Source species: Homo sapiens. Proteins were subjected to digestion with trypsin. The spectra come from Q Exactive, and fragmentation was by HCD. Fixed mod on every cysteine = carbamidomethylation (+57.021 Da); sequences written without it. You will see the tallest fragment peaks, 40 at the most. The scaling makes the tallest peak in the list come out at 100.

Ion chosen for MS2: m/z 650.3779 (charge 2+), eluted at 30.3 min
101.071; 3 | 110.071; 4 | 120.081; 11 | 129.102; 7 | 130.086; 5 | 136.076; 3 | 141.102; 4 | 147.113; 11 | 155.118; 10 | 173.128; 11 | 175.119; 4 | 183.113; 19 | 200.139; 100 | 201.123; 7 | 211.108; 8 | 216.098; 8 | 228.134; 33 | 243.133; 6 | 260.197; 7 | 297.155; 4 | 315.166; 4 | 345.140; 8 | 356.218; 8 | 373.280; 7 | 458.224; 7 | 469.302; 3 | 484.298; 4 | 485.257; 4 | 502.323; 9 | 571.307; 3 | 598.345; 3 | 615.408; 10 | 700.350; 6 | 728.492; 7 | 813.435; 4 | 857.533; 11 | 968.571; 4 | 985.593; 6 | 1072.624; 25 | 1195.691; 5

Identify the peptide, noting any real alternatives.
NLSQEIIELLK (prob. 0.99)

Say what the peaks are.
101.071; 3 imm Q | 110.071; 4 unknown | 120.081; 11 unknown | 129.102; 7 y1-H2O | 130.086; 5 y1-NH3 | 136.076; 3 unknown | 141.102; 4 unknown | 147.113; 11 y1 | 155.118; 10 unknown | 173.128; 11 internal-LS-CO | 175.119; 4 unknown | 183.113; 19 internal-LS-H2O | 200.139; 100 a2 | 201.123; 7 internal-LS | 211.108; 8 b2-NH3 | 216.098; 8 internal-SQ | 228.134; 33 b2 | 243.133; 6 internal-EI | 260.197; 7 y2 | 297.155; 4 b3-H2O | 315.166; 4 b3 | 345.140; 8 internal-SQE | 356.218; 8 internal-EII | 373.280; 7 y3 | 458.224; 7 internal-LSQE | 469.302; 3 internal-IIEL | 484.298; 4 y8-H2O^2 | 485.257; 4 internal-EIIE | 502.323; 9 y4 | 571.307; 3 unknown | 598.345; 3 unknown | 615.408; 10 y5 | 700.350; 6 unknown | 728.492; 7 y6 | 813.435; 4 unknown | 857.533; 11 y7 | 968.571; 4 y8-NH3 | 985.593; 6 y8 | 1072.624; 25 y9 | 1195.691; 5 unknown